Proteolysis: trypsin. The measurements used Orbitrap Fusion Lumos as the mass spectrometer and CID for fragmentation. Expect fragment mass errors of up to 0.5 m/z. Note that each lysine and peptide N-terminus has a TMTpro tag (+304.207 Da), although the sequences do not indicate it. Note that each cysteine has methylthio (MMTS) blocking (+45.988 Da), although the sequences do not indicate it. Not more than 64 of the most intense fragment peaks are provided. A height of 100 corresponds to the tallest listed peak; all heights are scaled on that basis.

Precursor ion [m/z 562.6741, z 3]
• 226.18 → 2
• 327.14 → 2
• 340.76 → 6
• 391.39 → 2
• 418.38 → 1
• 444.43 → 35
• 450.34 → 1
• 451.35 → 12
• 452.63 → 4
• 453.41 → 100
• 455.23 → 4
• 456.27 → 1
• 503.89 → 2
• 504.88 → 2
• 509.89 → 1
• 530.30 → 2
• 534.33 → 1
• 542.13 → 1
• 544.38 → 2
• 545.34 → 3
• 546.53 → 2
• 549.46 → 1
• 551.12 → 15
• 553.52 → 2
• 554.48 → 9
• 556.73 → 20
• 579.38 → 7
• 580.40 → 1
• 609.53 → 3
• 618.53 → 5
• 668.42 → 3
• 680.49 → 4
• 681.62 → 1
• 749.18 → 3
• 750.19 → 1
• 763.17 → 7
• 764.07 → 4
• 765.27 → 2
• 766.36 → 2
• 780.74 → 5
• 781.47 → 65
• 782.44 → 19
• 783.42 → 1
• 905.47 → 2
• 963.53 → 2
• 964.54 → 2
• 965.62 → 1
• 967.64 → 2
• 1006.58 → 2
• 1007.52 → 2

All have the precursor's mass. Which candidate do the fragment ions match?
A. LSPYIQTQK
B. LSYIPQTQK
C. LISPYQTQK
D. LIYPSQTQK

LSYIPQTQK (B). Tally of matched b and y ions: 9 for A, 13 for B, 9 for C and 7 for D.

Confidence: almost certain, 99%
Fragment ions: 453.41: y5²⁺ | 781.47: b4 | 444.43: y5-H2O²⁺ | 556.73: precursor-H2O³⁺ | 782.44: b4 13C | 451.35: y1 | 554.48: b7²⁺ | 579.38: y2 | 340.76: y3²⁺ | 618.53: b8²⁺ | 680.49: y3 | 609.53: b8-H2O²⁺ | 668.42: b3 | 545.34: b7-H2O²⁺ | 1006.58: b6 | 503.89: b6²⁺ | 226.18: y1²⁺ | 1007.52: b6 13C | 580.40: y2 13C | 681.62: y3 13C